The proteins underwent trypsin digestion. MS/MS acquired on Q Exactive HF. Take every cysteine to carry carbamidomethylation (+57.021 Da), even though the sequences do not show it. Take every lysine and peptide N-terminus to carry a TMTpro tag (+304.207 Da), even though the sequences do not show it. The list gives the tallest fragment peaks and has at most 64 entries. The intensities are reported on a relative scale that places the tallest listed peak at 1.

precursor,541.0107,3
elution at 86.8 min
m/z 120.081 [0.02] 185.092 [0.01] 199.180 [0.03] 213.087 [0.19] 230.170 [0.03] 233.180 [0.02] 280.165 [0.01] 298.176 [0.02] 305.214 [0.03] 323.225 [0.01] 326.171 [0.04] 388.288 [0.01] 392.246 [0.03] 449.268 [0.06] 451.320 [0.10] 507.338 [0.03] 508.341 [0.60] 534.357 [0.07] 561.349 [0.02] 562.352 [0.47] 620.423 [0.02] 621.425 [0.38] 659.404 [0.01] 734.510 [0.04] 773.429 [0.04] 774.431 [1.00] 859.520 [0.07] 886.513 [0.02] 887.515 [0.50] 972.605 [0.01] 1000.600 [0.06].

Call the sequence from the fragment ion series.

The precursor appears at m/z 541.0107 with charge 3+; its neutral mass is 1620.010 Da.

Take water plus a proton (19.018) as the start and read the y series from the C-terminus:
y1 451.320: +432.302 = K(+304.21)
y2 508.341: +57.021 = G
y3 621.425: +113.084 = L/I
y4 734.510: +113.085 = L/I
Beyond the last y ion, up to the whole peptide (MH+): 886.51 = an unresolved gap

b ions read from the N-terminal end; the starting point is a proton (1.007):
b1 392.246: +391.239 = S with the terminal +304.21
b2 449.268: +57.022 = G
b3 562.352: +113.084 = L/I
b4 659.404: +97.052 = P
b5 774.431: +115.027 = D
b6 887.515: +113.084 = L/I
b7 1000.600: +113.085 = L/I
Step from the last b ion to MH+ less water: 602.41 = an unresolved gap

SGLPDLILGK is the matched peptide, and its calculated mass is 1620.011 Da. The steps do not tell L from I, so the letters chosen there are not shown by the ladders.

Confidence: confident, 99%
Fragment assignments: 774.431 -> b5 | 508.341 -> y2 | 887.515 -> b6 | 562.352 -> b3 | 621.425 -> y3 | 213.087 -> internal PD | 451.320 -> y1 | 859.520 -> a6 | 534.357 -> a3 | 449.268 -> b2 | 1000.600 -> b7 | 326.171 -> internal LPD | 734.510 -> y4 | 392.246 -> b1 | 305.214 -> intact tag | 659.404 -> b4 | 972.605 -> a7 | 185.092 -> internal PD-CO